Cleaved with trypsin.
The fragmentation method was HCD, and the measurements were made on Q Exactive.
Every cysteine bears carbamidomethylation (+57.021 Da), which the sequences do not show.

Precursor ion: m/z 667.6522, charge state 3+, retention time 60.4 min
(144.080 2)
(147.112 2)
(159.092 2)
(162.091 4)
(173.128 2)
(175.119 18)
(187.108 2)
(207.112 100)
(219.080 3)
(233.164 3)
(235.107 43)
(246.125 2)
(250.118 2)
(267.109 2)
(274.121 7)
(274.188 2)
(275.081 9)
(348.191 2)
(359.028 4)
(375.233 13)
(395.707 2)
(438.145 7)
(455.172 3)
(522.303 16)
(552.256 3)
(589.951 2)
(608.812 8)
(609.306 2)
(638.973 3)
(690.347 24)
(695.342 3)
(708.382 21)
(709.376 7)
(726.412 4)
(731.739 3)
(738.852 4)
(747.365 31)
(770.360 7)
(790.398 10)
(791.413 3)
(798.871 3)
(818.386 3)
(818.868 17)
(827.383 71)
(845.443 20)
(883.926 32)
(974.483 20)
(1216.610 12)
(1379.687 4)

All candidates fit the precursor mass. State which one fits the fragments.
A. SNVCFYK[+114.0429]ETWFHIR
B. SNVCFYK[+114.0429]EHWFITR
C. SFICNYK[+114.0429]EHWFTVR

Choice C (SFICNYK[+114.0429]EHWFTVR). Matching b and y ions: 1 for A, 1 for B and 16 for C.

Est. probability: 99%
Annotation: immonium W 159.092 | y1 175.119 | a2 207.112 | b2 235.107 | int IC-28 246.125 | int EH 267.109 | int IC 274.121 | y2 274.188 | int CN 275.081 | b3 348.191 | y3 375.233 | int CNY 438.145 | y4 522.303 | y8^2+ 608.812 | y9^2+ 690.347 | y5 708.382 | y10-17^2+ 738.852 | y10^2+ 747.365 | y11-18^2+ 818.386 | y11-17^2+ 818.868 | y11^2+ 827.383 | y6 845.443 | y12^2+ 883.926 | y7 974.483 | y8 1216.610 | y9 1379.687